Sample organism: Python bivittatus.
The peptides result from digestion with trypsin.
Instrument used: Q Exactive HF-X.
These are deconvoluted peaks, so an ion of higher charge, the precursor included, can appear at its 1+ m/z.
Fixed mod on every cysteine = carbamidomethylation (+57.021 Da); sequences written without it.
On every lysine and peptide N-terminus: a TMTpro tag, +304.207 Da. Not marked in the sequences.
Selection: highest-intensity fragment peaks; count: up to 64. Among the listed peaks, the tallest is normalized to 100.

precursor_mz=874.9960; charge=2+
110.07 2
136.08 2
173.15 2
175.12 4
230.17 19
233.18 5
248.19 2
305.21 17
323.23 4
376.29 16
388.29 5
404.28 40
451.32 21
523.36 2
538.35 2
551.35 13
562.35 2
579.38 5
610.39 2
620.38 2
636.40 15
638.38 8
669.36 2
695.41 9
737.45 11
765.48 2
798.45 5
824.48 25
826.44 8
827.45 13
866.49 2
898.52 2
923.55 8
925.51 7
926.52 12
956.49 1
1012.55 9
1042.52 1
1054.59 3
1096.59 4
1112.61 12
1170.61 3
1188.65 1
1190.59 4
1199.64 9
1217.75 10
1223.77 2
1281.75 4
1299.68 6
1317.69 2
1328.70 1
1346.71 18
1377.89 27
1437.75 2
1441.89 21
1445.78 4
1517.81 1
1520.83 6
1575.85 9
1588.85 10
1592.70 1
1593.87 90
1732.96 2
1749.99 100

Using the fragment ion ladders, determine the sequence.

The precursor at m/z 874.9960, charge 2+, has a neutral mass of 1747.977 Da.

The y ions, taken from the C-terminus, build up from water plus a proton (19.018):
y1 451.32: +432.30 = K(+304.21)
y2 579.38: +128.06 = Q
y3 636.40: +57.02 = G
y4 737.45: +101.05 = T
y5 824.48: +87.03 = S
y6 923.55: +99.07 = V
y7 1054.59: +131.04 = M
Interval from the last y ion to the full peptide (MH+): 694.39 = an unread stretch

b series, read from the N-terminus, beginning at a proton (1.007):
b1 404.28: +403.27 = V with the terminal +304.21
b2 551.35: +147.07 = F
b3 638.38: +87.03 = S
b4 695.41: +57.03 = G
b5 826.44: +131.03 = M
b6 925.51: +99.07 = V
b7 1012.55: +87.04 = S
b9 1170.61: +158.06 = a gap that may be A + S, or G + T (this step gives no order)
Gap between the last b ion and the whole peptide (MH+, less water): 560.36 = a gap that may be K(+304.21) + Q (this step gives no order)

The sequence assigned to this spectrum is VFSGMVSTGQK, and its computed mass is 1747.979 Da.

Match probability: 0.99
Labelled peaks: {"intact tag": 305.21, "a1": 376.29, "b1": 404.28, "y1": 451.32, "a2": 523.36, "b2": 551.35, "y2-NH3": 562.35, "y2": 579.38, "a3": 610.39, "b3-H2O": 620.38, "y3": 636.40, "b3": 638.38, "b4": 695.41, "y4": 737.45, "a5": 798.45, "y5": 824.48, "b5": 826.44, "p-NH3^2+": 866.49, "y6": 923.55, "b6": 925.51, "b7": 1012.55, "y7": 1054.59, "b9": 1170.61}